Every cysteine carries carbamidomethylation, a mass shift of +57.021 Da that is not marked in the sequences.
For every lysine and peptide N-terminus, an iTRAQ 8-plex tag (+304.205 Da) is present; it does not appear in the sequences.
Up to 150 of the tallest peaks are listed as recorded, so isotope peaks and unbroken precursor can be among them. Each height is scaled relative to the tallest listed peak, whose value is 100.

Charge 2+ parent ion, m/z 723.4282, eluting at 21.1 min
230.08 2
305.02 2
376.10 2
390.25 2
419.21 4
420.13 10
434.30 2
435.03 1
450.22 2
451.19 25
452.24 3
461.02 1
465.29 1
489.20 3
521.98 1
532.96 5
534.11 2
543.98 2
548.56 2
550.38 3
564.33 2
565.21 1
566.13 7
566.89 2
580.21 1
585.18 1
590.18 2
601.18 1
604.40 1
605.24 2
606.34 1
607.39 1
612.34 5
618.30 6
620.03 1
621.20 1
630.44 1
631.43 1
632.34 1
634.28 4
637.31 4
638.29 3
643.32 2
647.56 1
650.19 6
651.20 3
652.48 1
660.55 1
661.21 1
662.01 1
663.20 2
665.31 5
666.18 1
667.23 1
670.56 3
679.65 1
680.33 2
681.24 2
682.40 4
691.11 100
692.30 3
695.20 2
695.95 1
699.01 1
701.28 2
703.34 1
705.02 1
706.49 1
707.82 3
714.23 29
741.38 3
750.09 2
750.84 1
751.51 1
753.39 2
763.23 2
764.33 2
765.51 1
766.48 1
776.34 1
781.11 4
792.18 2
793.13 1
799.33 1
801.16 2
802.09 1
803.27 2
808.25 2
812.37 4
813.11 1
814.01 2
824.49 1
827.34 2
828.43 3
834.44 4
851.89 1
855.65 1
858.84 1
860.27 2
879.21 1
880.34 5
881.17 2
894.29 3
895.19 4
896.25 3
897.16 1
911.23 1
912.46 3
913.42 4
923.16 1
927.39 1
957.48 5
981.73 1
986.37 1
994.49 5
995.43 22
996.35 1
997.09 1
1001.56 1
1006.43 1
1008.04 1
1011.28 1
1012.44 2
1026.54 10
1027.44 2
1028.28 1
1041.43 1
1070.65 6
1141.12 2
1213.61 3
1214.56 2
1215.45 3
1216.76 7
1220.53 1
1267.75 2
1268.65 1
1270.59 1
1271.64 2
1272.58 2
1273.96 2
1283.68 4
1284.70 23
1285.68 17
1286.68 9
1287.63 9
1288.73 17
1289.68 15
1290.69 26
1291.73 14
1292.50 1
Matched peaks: 420.13 [b1]; 451.19 [y1]; 452.24 [y1 iso1]; 566.13 [y2]; 634.28 [b3]; 665.31 [y3]; 666.18 [y3 iso1]; 714.23 [p-18(2+)]; 763.23 [b4-18]; 812.37 [y4]; 880.34 [b5]; 881.17 [b5 iso1]; 913.42 [y5]; 995.43 [b6]; 996.35 [b6 iso1]; 1026.54 [y6]; 1027.44 [y6 iso1]
Peptide: DLTFVDK (0.98)
PTMs: only the fixed ones; Theoretical neutral mass: 1444.8387 Da; Explained intensity: 22%; Backbone bonds with an ion: 6 of 6; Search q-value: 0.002; Residues whose order the peaks leave open: none

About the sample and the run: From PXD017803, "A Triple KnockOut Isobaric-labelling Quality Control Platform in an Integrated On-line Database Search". The sample derives from Saccharomyces cerevisiae. Digest: trypsin. Peptides were fragmented with CID. Fragment m/z values are accurate only to about 0.5.